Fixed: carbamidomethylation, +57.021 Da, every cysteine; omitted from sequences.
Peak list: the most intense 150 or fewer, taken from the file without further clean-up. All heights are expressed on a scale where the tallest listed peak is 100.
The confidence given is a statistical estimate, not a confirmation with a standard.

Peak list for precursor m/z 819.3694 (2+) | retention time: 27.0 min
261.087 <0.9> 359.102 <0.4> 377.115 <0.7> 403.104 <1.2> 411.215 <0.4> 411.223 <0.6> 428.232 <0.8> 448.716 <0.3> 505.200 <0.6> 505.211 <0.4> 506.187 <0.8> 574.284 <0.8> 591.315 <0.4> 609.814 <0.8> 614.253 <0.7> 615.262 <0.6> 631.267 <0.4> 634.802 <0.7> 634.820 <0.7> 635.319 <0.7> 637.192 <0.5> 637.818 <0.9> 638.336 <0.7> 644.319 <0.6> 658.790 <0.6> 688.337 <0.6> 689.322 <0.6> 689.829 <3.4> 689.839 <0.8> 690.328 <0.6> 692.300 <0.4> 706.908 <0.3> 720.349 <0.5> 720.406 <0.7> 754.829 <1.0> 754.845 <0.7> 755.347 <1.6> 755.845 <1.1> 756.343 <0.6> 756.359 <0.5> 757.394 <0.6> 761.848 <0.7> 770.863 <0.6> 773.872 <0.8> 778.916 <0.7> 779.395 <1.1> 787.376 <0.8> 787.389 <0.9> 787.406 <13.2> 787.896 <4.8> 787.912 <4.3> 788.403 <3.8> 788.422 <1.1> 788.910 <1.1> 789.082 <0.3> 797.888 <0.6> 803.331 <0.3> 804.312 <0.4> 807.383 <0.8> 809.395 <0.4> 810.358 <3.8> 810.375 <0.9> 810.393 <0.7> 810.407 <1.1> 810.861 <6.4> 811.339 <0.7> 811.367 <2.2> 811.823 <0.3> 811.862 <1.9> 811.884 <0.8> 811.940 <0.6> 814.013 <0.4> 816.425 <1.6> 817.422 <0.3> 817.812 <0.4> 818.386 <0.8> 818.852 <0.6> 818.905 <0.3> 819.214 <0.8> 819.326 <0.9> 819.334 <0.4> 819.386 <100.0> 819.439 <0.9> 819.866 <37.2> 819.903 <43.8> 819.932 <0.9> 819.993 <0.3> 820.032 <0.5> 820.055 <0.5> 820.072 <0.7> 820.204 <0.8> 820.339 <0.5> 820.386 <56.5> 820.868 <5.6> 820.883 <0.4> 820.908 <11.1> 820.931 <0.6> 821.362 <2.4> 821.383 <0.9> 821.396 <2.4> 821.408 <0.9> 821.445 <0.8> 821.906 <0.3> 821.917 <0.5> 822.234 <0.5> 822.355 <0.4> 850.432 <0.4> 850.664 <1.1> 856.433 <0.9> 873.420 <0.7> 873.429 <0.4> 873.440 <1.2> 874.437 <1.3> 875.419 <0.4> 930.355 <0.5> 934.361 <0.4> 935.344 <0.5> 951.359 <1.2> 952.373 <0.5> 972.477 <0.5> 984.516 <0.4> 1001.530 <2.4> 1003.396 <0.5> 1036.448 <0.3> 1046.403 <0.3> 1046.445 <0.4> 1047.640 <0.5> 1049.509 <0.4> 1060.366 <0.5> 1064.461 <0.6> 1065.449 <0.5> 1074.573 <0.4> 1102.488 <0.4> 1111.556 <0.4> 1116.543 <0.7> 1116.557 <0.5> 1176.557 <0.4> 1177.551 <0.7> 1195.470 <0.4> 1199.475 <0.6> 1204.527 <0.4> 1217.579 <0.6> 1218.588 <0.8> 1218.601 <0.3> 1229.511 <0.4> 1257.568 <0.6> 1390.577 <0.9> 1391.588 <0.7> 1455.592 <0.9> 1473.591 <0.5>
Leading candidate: EMCTDKGELYYTK (99%)
Calculated mass: 1636.7113 Da; Error: +7.9 ppm; Intensity explained: 9%; From protein: Elongation factor 2 (NEF87_001175, A0ABY6HN09); Species: Candidatus Lokiarchaeum
Ion assignments:
  261.087 b2
  359.102 CTD-18 internal
  377.115 CTD internal
  403.104 b3-18
  411.223 y3
  505.211 CTDK internal
  574.284 y4
  614.253 b10^2+
  637.192 b5
  689.322 y11^2+
  754.845 y12^2+
  804.312 b7-18
  810.358 prec-18^2+
  810.861 prec-17^2+
  811.367 prec-17^2+ isotope
  811.862 prec-17^2+ 2nd isotope
  816.425 y6
  817.422 y6 isotope
  873.440 y7
  874.437 y7 isotope
  951.359 b8
  984.516 y8-17
  1001.530 y8
  1046.445 b9-18
  1116.557 y9
  1390.577 b11
  1391.588 b11 isotope
  1473.591 b12-18

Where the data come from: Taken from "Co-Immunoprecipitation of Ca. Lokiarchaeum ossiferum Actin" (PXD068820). The biological source of the sample is Candidatus Lokiarchaeum ossiferum. Recorded for this sample: material: formaldehyde-crosslinked cell lysate; treatment: anti-Lokiactin antibody pull-down; extract: immunoprecipitation, on-bead digest. Proteolysis: trypsin. Instrument | timsTOF HT.